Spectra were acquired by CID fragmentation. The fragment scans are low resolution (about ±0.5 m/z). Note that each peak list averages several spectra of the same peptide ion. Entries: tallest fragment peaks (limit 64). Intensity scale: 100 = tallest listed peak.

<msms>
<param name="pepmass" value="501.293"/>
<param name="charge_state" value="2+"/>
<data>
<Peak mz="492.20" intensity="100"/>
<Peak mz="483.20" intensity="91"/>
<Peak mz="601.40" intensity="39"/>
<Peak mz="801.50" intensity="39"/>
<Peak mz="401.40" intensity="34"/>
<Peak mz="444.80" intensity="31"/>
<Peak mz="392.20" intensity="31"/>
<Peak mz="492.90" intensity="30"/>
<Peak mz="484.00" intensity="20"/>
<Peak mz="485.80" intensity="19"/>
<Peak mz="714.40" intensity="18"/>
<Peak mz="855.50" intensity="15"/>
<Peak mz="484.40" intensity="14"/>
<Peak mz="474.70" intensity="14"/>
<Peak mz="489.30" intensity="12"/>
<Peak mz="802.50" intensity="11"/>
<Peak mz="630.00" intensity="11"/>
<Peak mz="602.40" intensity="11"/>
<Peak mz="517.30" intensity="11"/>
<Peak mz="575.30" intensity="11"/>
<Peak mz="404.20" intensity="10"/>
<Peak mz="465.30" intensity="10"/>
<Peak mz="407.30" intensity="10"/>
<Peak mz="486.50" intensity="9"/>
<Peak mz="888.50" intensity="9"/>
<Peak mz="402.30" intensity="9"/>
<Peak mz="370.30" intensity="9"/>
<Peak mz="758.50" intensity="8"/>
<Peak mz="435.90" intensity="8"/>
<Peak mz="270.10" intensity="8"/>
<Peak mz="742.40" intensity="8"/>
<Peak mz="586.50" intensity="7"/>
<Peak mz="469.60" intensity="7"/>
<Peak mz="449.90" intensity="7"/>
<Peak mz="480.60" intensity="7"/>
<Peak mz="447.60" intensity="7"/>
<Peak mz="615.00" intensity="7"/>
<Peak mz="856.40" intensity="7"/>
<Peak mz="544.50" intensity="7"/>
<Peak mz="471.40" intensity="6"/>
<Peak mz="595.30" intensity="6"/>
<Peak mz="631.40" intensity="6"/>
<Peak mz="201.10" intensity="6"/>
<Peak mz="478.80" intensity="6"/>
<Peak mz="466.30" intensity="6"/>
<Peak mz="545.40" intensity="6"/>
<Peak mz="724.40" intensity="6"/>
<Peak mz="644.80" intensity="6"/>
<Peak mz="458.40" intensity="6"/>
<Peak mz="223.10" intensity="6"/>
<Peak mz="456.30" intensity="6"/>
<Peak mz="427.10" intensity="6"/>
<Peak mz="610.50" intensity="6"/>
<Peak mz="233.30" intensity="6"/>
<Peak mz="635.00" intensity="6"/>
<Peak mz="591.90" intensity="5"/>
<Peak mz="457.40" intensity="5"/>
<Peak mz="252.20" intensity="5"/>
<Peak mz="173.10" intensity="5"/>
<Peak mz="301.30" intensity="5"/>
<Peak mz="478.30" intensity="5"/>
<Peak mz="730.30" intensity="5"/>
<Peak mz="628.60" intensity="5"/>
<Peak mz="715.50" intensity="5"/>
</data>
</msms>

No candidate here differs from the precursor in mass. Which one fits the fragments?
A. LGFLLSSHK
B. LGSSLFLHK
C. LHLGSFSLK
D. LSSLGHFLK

Choice D, LSSLGHFLK.

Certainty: very high, 99%
Assigned peaks: 407.30 is y3 | 544.50 is y4 | 601.40 is y5 | 301.30 is y5²⁺ | 714.40 is y6 | 801.50 is y7 | 888.50 is y8 | 444.80 is y8²⁺ | 201.10 is b2 | 458.40 is b5 | 595.30 is b6 | 742.40 is b7 | 855.50 is b8 | 435.90 is y8-H2O²⁺ | 270.10 is b3-H2O | 724.40 is b7-H2O | 173.10 is a2 | 401.40 is y7²⁺ or b4 | 492.20 is p-H2O²⁺ | 602.40 is y5 isotope | 715.50 is y6 isotope | 802.50 is y7 isotope | 856.40 is b8 isotope